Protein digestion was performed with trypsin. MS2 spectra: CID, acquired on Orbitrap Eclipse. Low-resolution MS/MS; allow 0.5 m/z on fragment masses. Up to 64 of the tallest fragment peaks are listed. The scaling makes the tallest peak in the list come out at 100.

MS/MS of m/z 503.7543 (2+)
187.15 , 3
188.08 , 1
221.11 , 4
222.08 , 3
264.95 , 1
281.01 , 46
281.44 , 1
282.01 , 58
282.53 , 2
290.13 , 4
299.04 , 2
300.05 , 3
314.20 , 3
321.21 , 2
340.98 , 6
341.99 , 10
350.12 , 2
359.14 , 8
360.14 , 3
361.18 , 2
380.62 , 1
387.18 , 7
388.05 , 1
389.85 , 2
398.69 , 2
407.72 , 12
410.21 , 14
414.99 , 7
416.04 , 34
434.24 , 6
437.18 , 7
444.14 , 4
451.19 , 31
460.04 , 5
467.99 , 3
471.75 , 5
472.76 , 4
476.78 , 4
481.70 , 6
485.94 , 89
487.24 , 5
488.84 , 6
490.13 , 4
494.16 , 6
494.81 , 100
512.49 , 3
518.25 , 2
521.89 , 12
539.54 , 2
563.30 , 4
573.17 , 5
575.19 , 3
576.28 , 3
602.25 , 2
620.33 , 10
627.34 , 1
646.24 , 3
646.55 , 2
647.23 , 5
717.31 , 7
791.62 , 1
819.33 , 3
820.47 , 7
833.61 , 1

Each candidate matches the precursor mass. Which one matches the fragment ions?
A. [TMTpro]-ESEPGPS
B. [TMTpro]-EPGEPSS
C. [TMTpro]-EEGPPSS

Answer: C

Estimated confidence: confident
Labelled peaks:
precursor-18(2+)	494.81
b3	620.33
y4	387.18
b4	717.31
b1	434.24
y6	573.17
y3	290.13
b2	563.30
y5	444.14
y4 M+1	388.05